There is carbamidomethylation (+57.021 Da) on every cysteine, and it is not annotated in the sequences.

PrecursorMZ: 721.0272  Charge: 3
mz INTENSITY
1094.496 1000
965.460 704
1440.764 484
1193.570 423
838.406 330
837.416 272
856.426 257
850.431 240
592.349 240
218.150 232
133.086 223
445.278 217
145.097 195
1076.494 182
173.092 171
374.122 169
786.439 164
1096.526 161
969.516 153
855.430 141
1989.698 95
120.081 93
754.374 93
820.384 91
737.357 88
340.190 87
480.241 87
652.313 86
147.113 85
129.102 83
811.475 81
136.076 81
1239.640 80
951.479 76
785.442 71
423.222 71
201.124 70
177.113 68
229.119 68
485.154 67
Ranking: {"TANAGPLETIVEDEEFNIAK": 0.99}
Modified residues: none; Theoretical neutral mass: 2160.0586 Da; Precursor error: +0.5 ppm; Explained intensity: 64%; Cleavages seen: 11 of 19; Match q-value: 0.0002; Protein: Vacuolar protein sorting-associated protein 13 (LOC113507727, A0A7E5X254); Taxon: Trichoplusia ni; Stretches of unproven order: T1-A2, N3-E8, N17-I18
Fragment ions: imm(F) (120.08), y(1)-18 (129.10), a(2) (145.10), y(1) (147.11), b(2) (173.09), y(2)-17 (201.12), y(2) (218.15), int(VE) (229.12), int(PLE) (340.19), int(EDE) (374.12), y(4) (445.28), y(5) (592.35), b(8) (754.37), b(9)-18 (837.42), y(7) (850.43), b(9) (855.43), b(10)-17 (951.48), y(8) (965.46), y(9)-18 (1076.49), y(9) (1094.50), y(10) (1193.57)

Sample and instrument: Species listed for the study: Spodoptera frugiperda and Trichoplusia ni. Experimental condition: strain: High Five; material: cells; extract: tryptic peptides, high pH reversed-phase prefractionated; method: MaxQuant Andromeda peak list, HCD FTMS. Proteins were digested with trypsin. Peaks come from MaxQuant's processed lists, in which most multiply charged fragments are given as 1+.